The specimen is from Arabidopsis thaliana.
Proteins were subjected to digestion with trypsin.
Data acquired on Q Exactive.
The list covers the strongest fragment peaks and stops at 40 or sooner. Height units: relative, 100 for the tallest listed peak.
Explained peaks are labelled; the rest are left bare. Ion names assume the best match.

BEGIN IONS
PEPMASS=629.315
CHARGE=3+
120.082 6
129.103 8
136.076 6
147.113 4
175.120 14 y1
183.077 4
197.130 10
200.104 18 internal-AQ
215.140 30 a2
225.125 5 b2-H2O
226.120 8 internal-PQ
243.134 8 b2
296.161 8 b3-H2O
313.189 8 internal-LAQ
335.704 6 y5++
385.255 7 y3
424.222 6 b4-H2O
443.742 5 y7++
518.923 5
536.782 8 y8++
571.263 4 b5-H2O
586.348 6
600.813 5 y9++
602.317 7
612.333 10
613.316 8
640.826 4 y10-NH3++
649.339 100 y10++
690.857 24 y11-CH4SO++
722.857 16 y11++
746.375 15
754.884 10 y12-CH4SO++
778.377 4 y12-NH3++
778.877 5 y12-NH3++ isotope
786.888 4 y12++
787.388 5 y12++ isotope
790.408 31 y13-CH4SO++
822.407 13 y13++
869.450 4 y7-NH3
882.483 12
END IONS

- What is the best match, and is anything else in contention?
  ELAQM(ox)PQWSEERPLR (confidence 99%)

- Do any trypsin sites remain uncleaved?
  None present.

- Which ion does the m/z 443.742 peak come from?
  The m/z 443.742 peak is y7++, meaning the last 7 residues (SEERPLR), charge 2+.